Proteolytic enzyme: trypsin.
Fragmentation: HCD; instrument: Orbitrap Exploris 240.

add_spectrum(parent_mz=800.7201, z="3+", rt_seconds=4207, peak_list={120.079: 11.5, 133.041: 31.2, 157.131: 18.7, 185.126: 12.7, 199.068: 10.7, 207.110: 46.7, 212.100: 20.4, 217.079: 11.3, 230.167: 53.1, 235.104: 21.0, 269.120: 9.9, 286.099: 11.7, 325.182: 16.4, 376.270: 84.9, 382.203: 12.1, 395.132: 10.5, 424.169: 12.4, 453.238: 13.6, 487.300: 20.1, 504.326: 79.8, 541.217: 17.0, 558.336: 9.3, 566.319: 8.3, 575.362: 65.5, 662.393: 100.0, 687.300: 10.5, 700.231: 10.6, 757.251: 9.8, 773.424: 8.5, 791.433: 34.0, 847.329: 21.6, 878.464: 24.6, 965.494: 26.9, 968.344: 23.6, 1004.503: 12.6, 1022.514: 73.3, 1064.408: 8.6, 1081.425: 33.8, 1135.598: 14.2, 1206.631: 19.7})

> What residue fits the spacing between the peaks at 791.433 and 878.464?
Gap: 87.031 | Match: serine (S) | Residue mass: 87.032

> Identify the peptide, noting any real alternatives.
SFC[Carbamidomethyl]SM[Oxidation]AGPNLIAIGSSESAQK[TMT6plex]
ID confidence: high, 99%

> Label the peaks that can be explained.
376.270 → y1
504.326 → y2
575.362 → y3
662.393 → y4
791.433 → y5
878.464 → y6
965.494 → y7
1022.514 → y8
1135.598 → y9
1206.631 → y10
235.104 → b2
395.132 → b3
700.231 → b6
757.251 → b7
968.344 → b9
1081.425 → b10
487.300 → y2-NH3
558.336 → y3-NH3
773.424 → y5-H2O
1004.503 → y8-H2O
1064.408 → b10-NH3
207.110 → a2
157.131 → internal-IA-CO
185.126 → internal-IA
199.068 → internal-SE-H2O
212.100 → internal-PN
217.079 → internal-SE
269.120 → internal-GPN
325.182 → internal-PNL
382.203 → internal-GPNL
120.079 → imm F
133.041 → imm C(cam)
230.167 → whole tag

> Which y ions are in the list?
y1, y2, y3, y4, y5, y6, y7, y8, y9 and y10.

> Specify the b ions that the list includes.
b2, b3, b6, b7, b9 and b10.

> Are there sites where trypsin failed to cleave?
Missed sites: 0.